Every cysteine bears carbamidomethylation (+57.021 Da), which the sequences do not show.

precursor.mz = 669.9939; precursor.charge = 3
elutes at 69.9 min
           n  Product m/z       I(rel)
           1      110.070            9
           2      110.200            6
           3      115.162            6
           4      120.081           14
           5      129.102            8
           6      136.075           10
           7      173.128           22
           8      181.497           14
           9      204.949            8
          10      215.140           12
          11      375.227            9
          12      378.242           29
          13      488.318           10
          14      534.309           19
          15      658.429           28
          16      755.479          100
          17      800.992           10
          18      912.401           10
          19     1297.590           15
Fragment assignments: 488.318: y4; 658.429: y6; 755.479: y7; 378.242: y7²⁺; 173.128: a2
Suggested sequence: SLDTQSTSCDSAPGLLLSR
Assignment confidence: 0.60
Close rivals: something else (confidence 0.40)

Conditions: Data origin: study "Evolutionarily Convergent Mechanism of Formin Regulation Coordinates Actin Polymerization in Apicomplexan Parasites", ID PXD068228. The biological source of the sample is Toxoplasma gondii ME49. Sample conditions: strain: ME49; extract: in-gel tryptic digest. Proteins were proteolysed with trypsin. The instrument in this experiment was Orbitrap Eclipse.